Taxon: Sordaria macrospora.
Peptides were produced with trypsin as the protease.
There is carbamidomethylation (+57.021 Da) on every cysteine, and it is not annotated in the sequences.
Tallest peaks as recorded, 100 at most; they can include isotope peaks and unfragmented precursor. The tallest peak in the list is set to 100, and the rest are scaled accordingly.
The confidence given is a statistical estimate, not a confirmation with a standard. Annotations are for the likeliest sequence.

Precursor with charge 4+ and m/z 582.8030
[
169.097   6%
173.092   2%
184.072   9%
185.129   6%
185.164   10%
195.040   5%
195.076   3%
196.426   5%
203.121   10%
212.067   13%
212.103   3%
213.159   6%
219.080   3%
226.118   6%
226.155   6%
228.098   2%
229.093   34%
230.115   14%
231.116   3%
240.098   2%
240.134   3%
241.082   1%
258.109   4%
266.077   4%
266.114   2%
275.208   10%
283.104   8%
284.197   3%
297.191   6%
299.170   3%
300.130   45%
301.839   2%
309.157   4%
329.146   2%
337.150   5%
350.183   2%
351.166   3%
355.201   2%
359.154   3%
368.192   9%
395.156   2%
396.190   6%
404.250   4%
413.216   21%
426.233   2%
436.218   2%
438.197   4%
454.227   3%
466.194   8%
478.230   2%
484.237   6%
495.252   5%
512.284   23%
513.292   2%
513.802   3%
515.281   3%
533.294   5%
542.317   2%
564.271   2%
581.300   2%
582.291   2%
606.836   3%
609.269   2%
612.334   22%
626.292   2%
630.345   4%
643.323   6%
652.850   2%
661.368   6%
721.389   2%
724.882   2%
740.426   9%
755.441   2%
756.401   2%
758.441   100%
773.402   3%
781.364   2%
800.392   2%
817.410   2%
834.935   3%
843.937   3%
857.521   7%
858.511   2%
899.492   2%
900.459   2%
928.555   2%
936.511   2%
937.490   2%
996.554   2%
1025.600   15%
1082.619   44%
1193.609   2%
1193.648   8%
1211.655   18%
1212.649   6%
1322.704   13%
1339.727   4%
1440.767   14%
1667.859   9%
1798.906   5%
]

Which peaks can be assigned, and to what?
758.441 y6, 300.130 b3, 1082.619 y10, 229.093 b2, 512.284 b5, 612.334 PKEEK internal, 413.216 b4, 1211.655 y11, 1025.600 y9, 1440.767 y13, 230.115 TQ internal, 212.067 b2-NH3, 1322.704 y12-NH3, 203.121 VM-CO internal, 275.208 y2, 185.164 IV-CO internal, 1667.859 y16-H2O, 740.426 y6-H2O, 1193.648 y11-H2O, 283.104 b3-NH3, 185.129 AI internal, 643.323 b6, 484.237 PKEE internal, 226.155 PK internal, 169.097 PA internal, 1212.649 y11 isotope, 396.190 b4-NH3, 226.118 GPA internal, 213.159 IV internal, 495.252 b5-NH3, 533.294 y4, 1798.906 y17-H2O, 258.109 QE internal, 404.250 y3, 1339.727 y12, 284.197 AIV internal, 299.170 NAI internal, 515.281 y4-H2O, 834.935 y16-NH3²⁺, 231.116 VM internal, 219.080 MS internal, 359.154 TQE internal, 212.103 TQ-H2O internal, 928.555 y8, 756.401 y14²⁺, 240.098 QE-H2O internal, 626.292 b6-NH3, 513.292 b5 isotope, 173.092 AT internal

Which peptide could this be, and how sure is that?
NNAIVMSSATQEGPAVPKEEKK
Est. probability: 99%

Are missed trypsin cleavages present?
Missed cleavages: 2; C-terminal to K18 and K21.

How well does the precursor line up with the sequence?
Theory gives m/z 582.8021; the error is then +1.6 ppm.

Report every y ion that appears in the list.
y2, y3, y4, y6, y8, y9, y10, y11, y12, y13 and y14.